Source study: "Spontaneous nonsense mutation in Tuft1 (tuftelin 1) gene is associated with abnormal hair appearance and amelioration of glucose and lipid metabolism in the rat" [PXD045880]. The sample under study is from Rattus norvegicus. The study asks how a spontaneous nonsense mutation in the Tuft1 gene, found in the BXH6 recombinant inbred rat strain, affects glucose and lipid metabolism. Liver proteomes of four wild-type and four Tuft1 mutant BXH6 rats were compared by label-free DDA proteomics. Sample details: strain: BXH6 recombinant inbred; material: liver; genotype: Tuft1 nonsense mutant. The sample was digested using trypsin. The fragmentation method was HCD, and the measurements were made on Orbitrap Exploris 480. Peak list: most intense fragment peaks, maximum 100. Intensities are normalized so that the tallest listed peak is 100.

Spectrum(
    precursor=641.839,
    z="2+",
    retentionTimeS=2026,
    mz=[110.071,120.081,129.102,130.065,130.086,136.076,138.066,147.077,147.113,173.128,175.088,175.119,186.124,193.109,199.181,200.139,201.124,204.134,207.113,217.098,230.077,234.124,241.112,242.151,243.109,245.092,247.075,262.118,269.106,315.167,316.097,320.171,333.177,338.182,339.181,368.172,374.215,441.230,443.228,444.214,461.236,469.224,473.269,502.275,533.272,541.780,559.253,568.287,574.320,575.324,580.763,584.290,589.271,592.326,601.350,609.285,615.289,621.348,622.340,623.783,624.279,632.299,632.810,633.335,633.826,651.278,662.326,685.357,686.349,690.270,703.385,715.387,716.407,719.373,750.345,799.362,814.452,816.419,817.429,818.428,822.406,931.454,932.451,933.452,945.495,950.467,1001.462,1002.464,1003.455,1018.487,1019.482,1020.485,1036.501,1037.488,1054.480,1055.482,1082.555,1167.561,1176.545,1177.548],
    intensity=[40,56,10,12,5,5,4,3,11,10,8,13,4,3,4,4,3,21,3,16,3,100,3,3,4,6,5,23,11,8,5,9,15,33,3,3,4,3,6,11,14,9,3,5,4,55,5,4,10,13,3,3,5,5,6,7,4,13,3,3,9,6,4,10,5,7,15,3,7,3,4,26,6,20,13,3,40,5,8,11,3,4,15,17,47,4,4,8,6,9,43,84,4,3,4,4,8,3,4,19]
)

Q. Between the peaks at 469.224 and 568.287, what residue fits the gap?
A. The two peaks differ by 99.063; this matches valine (V), residue mass 99.068.

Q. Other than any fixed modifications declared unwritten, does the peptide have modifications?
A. Negative.

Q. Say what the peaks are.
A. {"y9++": 541.780, "y8": 945.495, "H immonium": 110.071, "y7": 814.452, "b3": 338.182, "y6": 715.387, "y1": 175.119, "a2": 173.128, "b3-H2O": 320.171, "b4": 469.224, "y9": 1082.555, "y4": 502.275, "b5": 568.287, "y9-NH3++": 533.272, "y3": 374.215, "b2": 201.124, "a4": 441.230}

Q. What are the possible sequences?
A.
1) SLHMVNVQAQR (prob. 99%)

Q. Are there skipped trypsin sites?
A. None present.

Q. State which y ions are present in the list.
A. y1, y3, y4, y6, y7, y8 and y9.